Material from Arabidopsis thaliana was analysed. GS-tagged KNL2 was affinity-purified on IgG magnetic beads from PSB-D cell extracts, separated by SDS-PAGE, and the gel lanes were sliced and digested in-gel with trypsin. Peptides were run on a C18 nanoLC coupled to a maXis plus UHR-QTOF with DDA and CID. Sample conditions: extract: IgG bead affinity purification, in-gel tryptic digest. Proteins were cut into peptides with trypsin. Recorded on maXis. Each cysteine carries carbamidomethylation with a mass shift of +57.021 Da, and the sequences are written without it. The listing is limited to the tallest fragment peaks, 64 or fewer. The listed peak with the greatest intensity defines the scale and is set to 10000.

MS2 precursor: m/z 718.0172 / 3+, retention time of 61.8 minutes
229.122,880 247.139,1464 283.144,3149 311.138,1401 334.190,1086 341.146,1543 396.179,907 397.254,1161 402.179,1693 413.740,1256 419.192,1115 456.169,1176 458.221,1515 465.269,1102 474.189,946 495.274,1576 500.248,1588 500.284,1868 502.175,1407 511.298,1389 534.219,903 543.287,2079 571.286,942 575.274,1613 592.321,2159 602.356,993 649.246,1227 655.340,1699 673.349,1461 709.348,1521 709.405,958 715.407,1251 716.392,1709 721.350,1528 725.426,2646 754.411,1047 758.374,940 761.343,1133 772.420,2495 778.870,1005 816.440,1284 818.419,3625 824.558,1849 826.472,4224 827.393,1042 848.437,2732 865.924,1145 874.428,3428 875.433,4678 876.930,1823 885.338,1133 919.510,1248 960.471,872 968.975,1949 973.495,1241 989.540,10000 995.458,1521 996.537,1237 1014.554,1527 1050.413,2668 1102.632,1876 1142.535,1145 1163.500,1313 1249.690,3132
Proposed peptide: SGAWDDN(+0.98)GVFIYTTLNHIK
Conf.: 95%
Runners-up: none close
Elemental formula: C98H142N24O31
Mass error: +1.2 ppm
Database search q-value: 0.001
Neutral mass: 2151.030 Da
Fragment assignments:
m/z 397.25: y3
m/z 402.18: b4
m/z 413.74: y7++
m/z 419.19: int. N(+0.98)GVF
m/z 495.27: y8++
m/z 511.30: y4
m/z 725.43: y6
m/z 818.42: y14++
m/z 826.47: y7
m/z 885.34: b9-H2O
m/z 960.47: y16-NH3++
m/z 968.98: y16++
m/z 989.54: y8
m/z 1050.41: b10
m/z 1102.63: y9
m/z 1163.50: b11
m/z 1249.69: y10